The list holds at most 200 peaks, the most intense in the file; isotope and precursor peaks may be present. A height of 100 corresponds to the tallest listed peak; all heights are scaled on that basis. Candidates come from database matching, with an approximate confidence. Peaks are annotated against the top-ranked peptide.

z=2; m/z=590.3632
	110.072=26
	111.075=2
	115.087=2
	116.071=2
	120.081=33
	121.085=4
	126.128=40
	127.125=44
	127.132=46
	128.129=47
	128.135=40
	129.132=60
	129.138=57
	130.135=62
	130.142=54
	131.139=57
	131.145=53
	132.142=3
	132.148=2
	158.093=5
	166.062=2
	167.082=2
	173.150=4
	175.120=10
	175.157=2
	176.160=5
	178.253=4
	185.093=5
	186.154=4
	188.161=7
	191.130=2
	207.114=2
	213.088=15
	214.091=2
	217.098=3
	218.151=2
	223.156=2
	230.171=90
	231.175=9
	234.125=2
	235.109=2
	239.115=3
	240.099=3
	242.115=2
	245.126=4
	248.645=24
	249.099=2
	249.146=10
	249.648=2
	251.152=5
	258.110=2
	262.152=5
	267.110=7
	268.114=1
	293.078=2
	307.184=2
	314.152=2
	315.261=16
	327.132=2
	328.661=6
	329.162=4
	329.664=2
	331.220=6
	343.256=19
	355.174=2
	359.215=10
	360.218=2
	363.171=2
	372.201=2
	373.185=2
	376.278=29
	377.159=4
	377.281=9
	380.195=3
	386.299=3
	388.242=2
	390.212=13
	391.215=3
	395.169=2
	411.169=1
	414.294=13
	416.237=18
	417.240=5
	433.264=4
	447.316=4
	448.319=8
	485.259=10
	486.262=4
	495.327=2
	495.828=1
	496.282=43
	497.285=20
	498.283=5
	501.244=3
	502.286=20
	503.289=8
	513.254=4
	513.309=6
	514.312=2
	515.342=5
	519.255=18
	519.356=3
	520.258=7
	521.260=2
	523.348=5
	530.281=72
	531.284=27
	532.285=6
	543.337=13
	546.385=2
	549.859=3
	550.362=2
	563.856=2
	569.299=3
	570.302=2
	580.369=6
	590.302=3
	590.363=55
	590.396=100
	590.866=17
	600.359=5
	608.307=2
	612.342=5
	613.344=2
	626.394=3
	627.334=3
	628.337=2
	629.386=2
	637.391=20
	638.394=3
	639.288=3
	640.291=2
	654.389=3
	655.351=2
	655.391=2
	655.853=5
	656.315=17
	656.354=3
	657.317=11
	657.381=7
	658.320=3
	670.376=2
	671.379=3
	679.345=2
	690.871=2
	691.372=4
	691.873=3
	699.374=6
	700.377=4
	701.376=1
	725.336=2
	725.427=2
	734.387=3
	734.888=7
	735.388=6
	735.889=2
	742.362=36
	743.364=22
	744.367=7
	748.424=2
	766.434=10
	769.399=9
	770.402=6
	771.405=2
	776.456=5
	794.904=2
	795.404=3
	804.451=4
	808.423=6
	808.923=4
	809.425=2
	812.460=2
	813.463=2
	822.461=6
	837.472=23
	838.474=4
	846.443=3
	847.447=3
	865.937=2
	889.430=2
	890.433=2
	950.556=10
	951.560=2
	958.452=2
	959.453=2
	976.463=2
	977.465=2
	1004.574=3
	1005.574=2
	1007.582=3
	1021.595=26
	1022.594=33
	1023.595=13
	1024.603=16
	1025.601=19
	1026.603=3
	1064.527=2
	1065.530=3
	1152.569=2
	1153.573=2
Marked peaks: 376.28 y1, 523.35 y2, 580.37 y3, 637.39 y4, 766.43 y5, 837.47 y6, 343.26 b1, 414.29 b2, 543.34 b3, 600.36 b4, 657.38 b5, 804.45 b6, 748.42 y5-18, 315.26 a1, 386.30 a2, 515.34 a3, 629.39 a5, 776.46 a6, 590.36 precursor^2, 240.10 int(AEG-18), 258.11 int(AEG), 120.08 immonium F, 230.17 intact tag, 126.13 tag reporter, 127.13 tag reporter, 127.13 tag reporter, 128.13 tag reporter, 128.14 tag reporter, 129.13 tag reporter, 129.14 tag reporter, 130.14 tag reporter, 130.14 tag reporter, 131.14 tag reporter, 131.15 tag reporter, 121.09 immonium F isotope, 132.14 tag reporter isotope, 132.15 tag reporter isotope, 231.18 intact tag isotope, 377.28 y1 isotope, 590.87 precursor^2 isotope, 638.39 y4 isotope, 838.47 y6 isotope
First choice: [TMT6plex]-LAEGGFK[TMT6plex] - 99%
Molecular formula: C49[13C]8H92N10[15N]2O14; Error: +4.5 ppm; Explained intensity: 48%; Source protein: Alanine--glyoxylate transaminase (Dhaf_4850, B8G0A9); Species: Desulfitobacterium hafniense; Measured neutral mass: 1178.712 Da

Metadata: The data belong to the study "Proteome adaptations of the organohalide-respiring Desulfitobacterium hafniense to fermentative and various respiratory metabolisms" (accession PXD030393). The analysed material came from Desulfitobacterium hafniense DCB-2. Conditions of this sample: strain: DCB-2; material: cells; extract: OFF-Gel peptide fraction; fraction: 05. The enzyme used for digestion was trypsin. These are HCD spectra acquired on Orbitrap Fusion Lumos.